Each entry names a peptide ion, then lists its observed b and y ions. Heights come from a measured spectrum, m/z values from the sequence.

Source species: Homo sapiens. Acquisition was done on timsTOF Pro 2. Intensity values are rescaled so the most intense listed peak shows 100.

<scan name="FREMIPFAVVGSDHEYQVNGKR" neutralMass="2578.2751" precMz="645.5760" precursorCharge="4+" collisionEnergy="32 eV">
<mz>360.2354 387.7020 461.2362 474.2783 496.7548 546.2889 564.2599 595.8232 623.3022 677.3439 793.8928 921.4651 992.5023 993.5112 1091.5707 1332.6292</mz>
<intensity>84 31 35 43 55 34 100 64 15 31 58 53 72 51 30 14</intensity>
<assignment>"y3" "b6^2+" "b7^2+" "y4" "b8^2+" "b9^2+" "b4" "b10^2+" "y10^2+" "b5" "b14^2+" "b7" "b8" "y8" "b9" "y11"</assignment>
</scan>

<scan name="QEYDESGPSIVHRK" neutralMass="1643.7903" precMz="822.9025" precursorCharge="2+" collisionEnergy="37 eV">
<mz>258.1085 303.2139 421.1718 440.2728 536.1987 539.3412 652.4253 665.2413 739.4573 752.2733 809.2948 836.5101 893.5316 980.5636 1106.4636 1109.6062 1205.5321 1224.6332 1387.6964</mz>
<intensity>31 100 54 11 73 11 69 49 24 28 21 37 49 48 47 31 52 70 34</intensity>
<assignment>"b2" "y2" "b3" "y3" "b4" "y4" "y5" "b5" "y6" "b6" "b7" "y7" "y8" "y9" "b10" "y10" "b11" "y11" "y12"</assignment>
</scan>

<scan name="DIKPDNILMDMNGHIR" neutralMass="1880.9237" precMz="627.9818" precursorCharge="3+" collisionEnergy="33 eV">
<mz>229.1183 288.2030 298.6668 357.2133 425.2619 454.2660 455.2556 482.2834 487.2208 520.7759 543.7628 569.2930 578.2894 596.3263 683.3359 727.3668 729.3418 763.3661 796.4199 827.4136 842.3937 909.5040 973.4342 1040.5444 1086.5183 1199.6024 1313.6453</mz>
<intensity>49 54 52 34 25 38 100 55 40 90 55 26 24 71 33 49 23 63 52 20 23 12 51 64 27 41 41</intensity>
<assignment>"b2" "y2" "y5^2+" "b3" "y3" "b4" "b8^2+" "y4" "y8^2+" "b9^2+" "y9^2+" "b5" "b10^2+" "y5" "b6" "y6" "b13^2+" "y13^2+" "b7" "y14^2+" "y7" "b8" "y8" "b9" "y9" "y10" "y11"</assignment>
</scan>

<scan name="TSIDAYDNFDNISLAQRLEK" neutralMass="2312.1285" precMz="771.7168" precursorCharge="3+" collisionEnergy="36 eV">
<mz>276.1554 302.1711 417.1980 488.2351 545.3406 586.3433 651.2985 673.3992 744.4363 774.4125 831.9259 857.5203 913.4576 944.5524 948.9761 1006.4896 1057.6365 1063.0316 1106.5476 1171.6793 1286.7063</mz>
<intensity>39 28 32 53 48 89 40 23 27 64 48 45 56 14 12 100 11 67 28 40 60</intensity>
<assignment>"y2" "b3" "b4" "b5" "y4" "y10^2+" "b6" "y5" "y6" "y13^2+" "y14^2+" "y7" "y15^2+" "y8" "y16^2+" "y17^2+" "y9" "y18^2+" "y19^2+" "y10" "y11"</assignment>
</scan>

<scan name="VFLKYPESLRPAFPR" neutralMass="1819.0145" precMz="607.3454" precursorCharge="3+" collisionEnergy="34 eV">
<mz>247.1441 272.1717 428.7612 472.2773 536.7985 539.3026 585.3250 587.3300 651.3865 666.8566 730.9041 748.4392 787.4461 823.4587 860.9803</mz>
<intensity>32 61 31 63 55 29 100 7 10 89 59 33 53 8 49</intensity>
<assignment>"b2" "y2" "y7^2+" "y8^2+" "y9^2+" "b9^2+" "y10^2+" "y5" "b5" "y11^2+" "y12^2+" "b6" "y13^2+" "b14^2+" "y14^2+"</assignment>
</scan>

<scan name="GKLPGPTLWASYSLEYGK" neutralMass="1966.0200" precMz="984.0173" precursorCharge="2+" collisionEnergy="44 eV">
<mz>299.2078 367.1976 396.2605 453.2820 496.2402 609.3243 696.3563 764.4665 946.4517 950.5458 1017.4888 1203.5681 1271.6783 1316.6521 1358.7103 1471.7944 1514.7526 1571.7740 1668.8268</mz>
<intensity>61 100 25 57 49 9 22 26 46 9 35 21 9 20 23 9 21 9 50</intensity>
<assignment>"b3" "y3" "b4" "b5" "y4" "y5" "y6" "b8" "y8" "b9" "y9" "y10" "b12" "y11" "b13" "b14" "y13" "y14" "y15"</assignment>
</scan>

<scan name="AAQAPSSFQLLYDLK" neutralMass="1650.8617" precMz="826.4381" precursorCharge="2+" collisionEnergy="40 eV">
<mz>271.1401 342.1772 375.2238 439.2299 538.2872 651.3712 760.3624 764.4553 888.4210 892.5139 1001.5051 1039.5823 1126.6143 1213.6464 1310.6991 1381.7362</mz>
<intensity>41 100 24 38 36 53 48 31 10 9 21 46 22 11 85 10</intensity>
<assignment>"b3" "b4" "y3" "b5" "y4" "y5" "b8" "y6" "b9" "y7" "b10" "y8" "y9" "y10" "y11" "y12"</assignment>
</scan>

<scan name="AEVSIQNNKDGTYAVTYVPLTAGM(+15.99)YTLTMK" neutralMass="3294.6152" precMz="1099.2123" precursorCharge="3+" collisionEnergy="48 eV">
<mz>500.2715 566.7725 628.3301 671.8409 710.8388 742.3730 746.3574 795.8915 802.9068 846.4154 927.9471 960.4529 1031.4900 1099.5378 1132.5377 1270.6205 1342.6746 1398.6827 1441.7429 1604.8063</mz>
<intensity>34 33 10 100 63 28 42 54 20 62 38 9 42 45 25 44 59 10 19 44</intensity>
<assignment>"b5" "y10^2+" "b6" "y12^2+" "b13^2+" "b7" "b14^2+" "b15^2+" "y14^2+" "b16^2+" "b17^2+" "y8" "y9" "b10" "y10" "b24^2+" "y12" "y25^2+" "y13" "y14"</assignment>
</scan>

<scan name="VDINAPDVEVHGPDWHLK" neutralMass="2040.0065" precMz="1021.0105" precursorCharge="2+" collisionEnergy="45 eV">
<mz>328.1867 397.2558 513.2667 583.3351 610.3195 725.3464 795.4148 824.4149 852.4363 953.4575 989.4952 1052.5259 1189.5848 1217.6062 1316.6746 1458.6859 1528.7543</mz>
<intensity>100 24 51 13 33 39 84 31 13 29 65 29 27 39 12 64 13</intensity>
<assignment>"b3" "y3" "b5" "y4" "b6" "b7" "y6" "b8" "y7" "b9" "y8" "b10" "b11" "y10" "y11" "b14" "y13"</assignment>
</scan>